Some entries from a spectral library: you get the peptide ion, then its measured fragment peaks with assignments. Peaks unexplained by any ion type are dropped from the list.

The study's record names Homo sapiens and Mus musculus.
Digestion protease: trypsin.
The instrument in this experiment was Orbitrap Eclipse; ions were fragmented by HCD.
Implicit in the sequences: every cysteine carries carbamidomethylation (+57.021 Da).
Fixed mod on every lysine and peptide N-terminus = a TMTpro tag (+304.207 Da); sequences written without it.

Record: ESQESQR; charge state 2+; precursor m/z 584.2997
    MZ 158.092; ab 20; ion y(1)-NH3
    MZ 175.118; ab 100; ion y(1)
    MZ 286.151; ab 26; ion y(2)-NH3
    MZ 303.178; ab 14; ion y(2)
    MZ 305.214; ab 9; ion cleaved tag
    MZ 327.130; ab 8; ion int SQE-H2O
    MZ 345.140; ab 18; ion int SQE
    MZ 373.183; ab 14; ion y(3)-NH3
    MZ 390.209; ab 75; ion y(3)
    MZ 406.262; ab 10; ion a(1)
    MZ 434.256; ab 52; ion b(1)
    MZ 501.242; ab 7; ion y(4)-H2O
    MZ 503.278; ab 7; ion b(2)-H2O
    MZ 519.251; ab 9; ion y(4)
    MZ 521.289; ab 22; ion b(2)
    MZ 575.298; ab 6; ion precursor-H2O++
    MZ 621.353; ab 10; ion a(3)
    MZ 631.337; ab 7; ion b(3)-H2O
    MZ 647.311; ab 7; ion y(5)
    MZ 649.347; ab 52; ion b(3)
    MZ 734.342; ab 95; ion y(6)
    MZ 750.397; ab 14; ion a(4)
    MZ 778.390; ab 42; ion b(4)
    MZ 847.407; ab 9; ion b(5)-H2O
    MZ 865.421; ab 13; ion b(5)
Probability correct: 0.99

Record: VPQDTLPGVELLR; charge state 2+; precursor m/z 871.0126
    MZ 155.081; ab 6; ion int PG
    MZ 158.092; ab 6; ion y(1)-NH3
    MZ 175.119; ab 32; ion y(1)
    MZ 226.118; ab 10; ion int PQ
    MZ 254.150; ab 9; ion int PGV
    MZ 271.176; ab 5; ion y(2)-NH3
    MZ 305.214; ab 50; ion cleaved tag
    MZ 341.146; ab 17; ion int PQD
    MZ 376.288; ab 69; ion a(1)
    MZ 383.193; ab 20; ion int PGVE
    MZ 401.287; ab 12; ion y(3)
    MZ 404.283; ab 77; ion b(1)
    MZ 442.193; ab 9; ion int PQDT
    MZ 496.277; ab 13; ion int PGVEL
    MZ 530.330; ab 4; ion y(4)
    MZ 555.277; ab 7; ion int PQDTL
    MZ 609.361; ab 8; ion int PGVELL
    MZ 744.420; ab 5; ion b(4)
    MZ 766.446; ab 12; ion y(7)-NH3
    MZ 783.472; ab 31; ion y(7)
    MZ 845.469; ab 6; ion b(5)
    MZ 896.555; ab 13; ion y(8)
    MZ 958.554; ab 6; ion b(6)
    MZ 997.604; ab 65; ion y(9)
    MZ 1112.629; ab 11; ion b(8)
    MZ 1240.692; ab 6; ion y(11)
    MZ 1319.730; ab 5; ion y(12)-H2O
    MZ 1320.716; ab 4; ion y(12)-NH3
    MZ 1337.741; ab 100; ion y(12)
    MZ 1436.806; ab 4; ion b(11)-NH3
Probability correct: 0.99